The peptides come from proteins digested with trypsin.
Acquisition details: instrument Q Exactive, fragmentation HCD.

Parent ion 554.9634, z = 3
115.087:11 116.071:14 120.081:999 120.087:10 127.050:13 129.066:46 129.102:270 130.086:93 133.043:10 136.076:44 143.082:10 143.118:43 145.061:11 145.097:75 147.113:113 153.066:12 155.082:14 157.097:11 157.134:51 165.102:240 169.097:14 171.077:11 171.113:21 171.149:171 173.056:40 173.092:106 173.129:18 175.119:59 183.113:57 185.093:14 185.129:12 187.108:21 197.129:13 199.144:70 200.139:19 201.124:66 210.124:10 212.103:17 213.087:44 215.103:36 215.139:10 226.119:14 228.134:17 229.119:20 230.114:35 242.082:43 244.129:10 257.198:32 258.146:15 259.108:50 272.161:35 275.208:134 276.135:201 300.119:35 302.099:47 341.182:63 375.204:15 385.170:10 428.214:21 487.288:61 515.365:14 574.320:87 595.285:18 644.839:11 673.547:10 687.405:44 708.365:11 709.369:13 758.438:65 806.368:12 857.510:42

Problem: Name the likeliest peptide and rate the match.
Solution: FQVDSTQVAISPDKK
Assignment confidence: 0.99
Next best: -

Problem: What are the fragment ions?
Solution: 120.081: immonium F | 129.102: y1-H2O | 130.086: y1-NH3 | 143.118: int. VA-CO | 147.113: y1 | 157.097: int. SP-CO | 157.134: int. AI-CO | 171.113: int. VA | 173.129: int. IS-CO | 183.113: int. IS-H2O | 185.093: int. SP | 185.129: int. AI | 187.108: y3-NH3++ | 200.139: int. QV-CO | 201.124: int. IS | 212.103: int. TQ-H2O | 213.087: int. PD | 215.103: int. VD | 228.134: int. QV | 230.114: int. TQ | 244.129: int. DK | 257.198: y2-H2O | 259.108: b2-NH3 | 272.161: int. AIS | 275.208: y2 | 276.135: b2 | 300.119: int. SPD | 341.182: int. PDK | 375.204: b3 | 428.214: int. SPDK | 487.288: y4 | 574.320: y5 | 644.839: y12++ | 687.405: y6 | 758.438: y7 | 806.368: b7 | 857.510: y8

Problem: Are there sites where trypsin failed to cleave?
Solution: Count: 1. Location: after K14.

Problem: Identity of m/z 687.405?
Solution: It is y6 at m/z 687.405: the last 6 residues (ISPDKK), charge 1+.